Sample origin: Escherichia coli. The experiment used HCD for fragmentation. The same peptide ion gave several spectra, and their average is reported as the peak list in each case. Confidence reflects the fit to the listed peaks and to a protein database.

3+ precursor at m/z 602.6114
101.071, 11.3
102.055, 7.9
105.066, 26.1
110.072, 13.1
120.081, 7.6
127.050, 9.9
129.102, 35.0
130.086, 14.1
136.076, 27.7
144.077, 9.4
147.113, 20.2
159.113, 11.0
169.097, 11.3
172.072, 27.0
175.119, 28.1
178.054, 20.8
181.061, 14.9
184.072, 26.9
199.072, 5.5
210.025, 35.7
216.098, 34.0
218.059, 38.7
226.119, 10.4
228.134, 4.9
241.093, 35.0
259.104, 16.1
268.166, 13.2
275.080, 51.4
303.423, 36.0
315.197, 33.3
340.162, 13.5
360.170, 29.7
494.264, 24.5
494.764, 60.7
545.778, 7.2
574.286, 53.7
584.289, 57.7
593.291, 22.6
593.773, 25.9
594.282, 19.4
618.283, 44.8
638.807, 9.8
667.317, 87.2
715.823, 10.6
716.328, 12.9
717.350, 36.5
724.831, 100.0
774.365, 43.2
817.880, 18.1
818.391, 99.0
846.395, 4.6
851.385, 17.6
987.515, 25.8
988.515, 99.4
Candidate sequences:
1. NGSVDGEGMTNN[Deamidated]GRGALR - fairly high, 90%
2. NGSVDGEGMTN[Deamidated]NGRGALR - very low, 5%
The site of the modification is ambiguous.
Order not fixed by the main ion series: M9-N12, G13-L17
Peak annotations, taking the likeliest candidate:
y1 175.119
y6^2 315.197
y10^2 545.778
y11^2 574.286
y12^2 638.807
y13^2 667.317
y14^2 724.831
y15^2 774.365
y16^2 817.880
y17^2 846.395
b2 172.072
b3 259.104
y14-H2O^2 715.823
b3-H2O 241.093
b4-H2O 340.162
a2 144.077
Imm-E 102.055
y14-H2O^2 iso1 716.328